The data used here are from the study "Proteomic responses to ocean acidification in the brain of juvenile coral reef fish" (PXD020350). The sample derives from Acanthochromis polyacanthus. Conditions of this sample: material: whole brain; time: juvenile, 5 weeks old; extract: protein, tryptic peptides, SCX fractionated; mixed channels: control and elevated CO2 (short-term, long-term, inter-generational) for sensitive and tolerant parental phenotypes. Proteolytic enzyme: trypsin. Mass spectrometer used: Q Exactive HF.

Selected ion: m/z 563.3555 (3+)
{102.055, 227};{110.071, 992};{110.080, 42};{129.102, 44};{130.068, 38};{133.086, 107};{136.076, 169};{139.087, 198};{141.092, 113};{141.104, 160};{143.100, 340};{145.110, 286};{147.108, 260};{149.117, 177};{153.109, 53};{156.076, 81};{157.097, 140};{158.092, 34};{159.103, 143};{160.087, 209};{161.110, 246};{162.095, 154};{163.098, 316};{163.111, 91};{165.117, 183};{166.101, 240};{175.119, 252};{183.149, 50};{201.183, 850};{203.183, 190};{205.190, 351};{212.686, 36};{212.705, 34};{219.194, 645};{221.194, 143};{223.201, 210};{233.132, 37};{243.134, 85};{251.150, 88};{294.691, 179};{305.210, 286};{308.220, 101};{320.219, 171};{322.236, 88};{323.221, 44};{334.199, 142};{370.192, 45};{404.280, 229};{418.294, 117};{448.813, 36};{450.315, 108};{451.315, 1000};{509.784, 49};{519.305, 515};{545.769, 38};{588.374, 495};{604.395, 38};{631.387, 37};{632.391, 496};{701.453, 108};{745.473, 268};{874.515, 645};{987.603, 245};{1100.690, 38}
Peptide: [iTRAQ8plex]-VDILELLHK[iTRAQ8plex]
Certainty: 99%
Runners-up: n/a
PTMs: an iTRAQ 8-plex tag on the N-terminus and an iTRAQ 8-plex tag on K9; Chemical formula: C64[13C]14H134N18[15N]2O20; Theoretical neutral mass: 1687.0494 Da; Precursor error: -2.8 ppm; Bonds covered: 8 of 8; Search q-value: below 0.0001; Neutral mass: 1687.045 Da; Order taken from the database: none
Ions assigned: 102.055 [E immonium] | 110.071 [H immonium] | 294.691 [y2++] | 305.210 [intact tag] | 404.280 [b1] | 451.315 [y1] | 519.305 [b2] | 588.374 [y2] | 604.395 [a3] | 632.391 [b3] | 701.453 [y3] | 745.473 [b4] | 874.515 [b5] | 987.603 [b6] | 1100.690 [b7]